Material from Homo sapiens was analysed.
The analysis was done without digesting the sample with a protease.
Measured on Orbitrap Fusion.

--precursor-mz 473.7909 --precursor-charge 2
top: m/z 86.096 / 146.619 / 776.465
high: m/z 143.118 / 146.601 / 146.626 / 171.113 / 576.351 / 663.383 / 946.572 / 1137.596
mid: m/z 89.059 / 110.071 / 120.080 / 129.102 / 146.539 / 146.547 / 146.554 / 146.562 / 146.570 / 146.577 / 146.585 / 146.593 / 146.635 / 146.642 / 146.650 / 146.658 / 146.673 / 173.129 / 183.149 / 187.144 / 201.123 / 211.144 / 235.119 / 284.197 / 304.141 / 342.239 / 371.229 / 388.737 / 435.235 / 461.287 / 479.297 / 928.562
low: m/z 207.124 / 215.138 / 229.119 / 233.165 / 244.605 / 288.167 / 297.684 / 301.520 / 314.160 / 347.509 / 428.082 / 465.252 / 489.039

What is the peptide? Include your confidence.
GLLSPHPLL
P(correct): 0.99

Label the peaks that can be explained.
y3 +PLL 342.239, y4 +H 479.297, y5 +P 576.351, y6 +S 663.383, y7 +L 776.465, y7++ 388.737, b2 +GL 171.113, b3 +L 284.197, b4 +S 371.229, y4-H2O 461.287, a2 143.118, precursor 946.572, int. LS-CO 173.129, int. PL-CO 183.149, int. LS 201.123, int. PH-CO 207.124, int. PL 211.144, int. PH 235.119, int. LSPH 435.235, L/I immonium 86.096, H immonium 110.071